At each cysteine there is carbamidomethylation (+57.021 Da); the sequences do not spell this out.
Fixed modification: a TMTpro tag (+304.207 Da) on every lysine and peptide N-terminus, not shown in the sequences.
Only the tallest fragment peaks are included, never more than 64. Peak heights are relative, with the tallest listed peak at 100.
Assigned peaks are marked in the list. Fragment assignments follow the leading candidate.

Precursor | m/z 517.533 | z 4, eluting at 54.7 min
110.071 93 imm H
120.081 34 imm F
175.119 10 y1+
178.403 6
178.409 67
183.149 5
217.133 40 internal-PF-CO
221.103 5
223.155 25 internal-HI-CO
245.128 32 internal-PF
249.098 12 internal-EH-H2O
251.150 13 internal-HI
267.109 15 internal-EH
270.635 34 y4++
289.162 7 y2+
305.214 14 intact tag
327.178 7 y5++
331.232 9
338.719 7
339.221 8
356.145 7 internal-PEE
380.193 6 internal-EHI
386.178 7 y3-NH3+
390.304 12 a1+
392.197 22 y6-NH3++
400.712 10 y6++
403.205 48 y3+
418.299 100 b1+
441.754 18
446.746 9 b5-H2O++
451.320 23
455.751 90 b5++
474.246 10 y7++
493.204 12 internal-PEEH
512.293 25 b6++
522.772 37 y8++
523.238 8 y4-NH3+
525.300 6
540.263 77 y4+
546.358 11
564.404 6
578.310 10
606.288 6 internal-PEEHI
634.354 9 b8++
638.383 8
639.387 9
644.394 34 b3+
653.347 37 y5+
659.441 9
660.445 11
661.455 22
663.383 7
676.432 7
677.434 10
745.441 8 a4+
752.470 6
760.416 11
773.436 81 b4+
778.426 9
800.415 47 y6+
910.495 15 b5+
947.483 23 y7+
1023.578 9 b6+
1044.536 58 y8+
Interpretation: LPEEHIPFFLHNNR
How sure: 99%
Mods: only the fixed ones
Chemical formula: C90[13C]7H144N24[15N]2O24
Matched intensity: 80%
Backbone bonds with an ion: 12 of 13
Protein's organism: Homo sapiens
Order not fixed by the main ion series: P2-E3

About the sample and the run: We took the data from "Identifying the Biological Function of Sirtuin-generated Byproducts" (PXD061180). The material is from Homo sapiens. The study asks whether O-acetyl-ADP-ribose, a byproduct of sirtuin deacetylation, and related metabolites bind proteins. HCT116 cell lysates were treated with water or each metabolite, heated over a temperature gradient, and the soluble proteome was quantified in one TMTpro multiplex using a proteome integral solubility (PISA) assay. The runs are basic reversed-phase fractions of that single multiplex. Sample conditions: strain: HCT116; material: cell lysate; extract: soluble fraction after 48-58 °C heat gradient; multiplexed treatments: water control, O-acetyl-ADP-ribose, ADP-ribose, nicotinamide, NAD, AMP (1 mM each). Cleavage enzyme: trypsin. Instrument used: Orbitrap Fusion Lumos. Fragmentation used: HCD.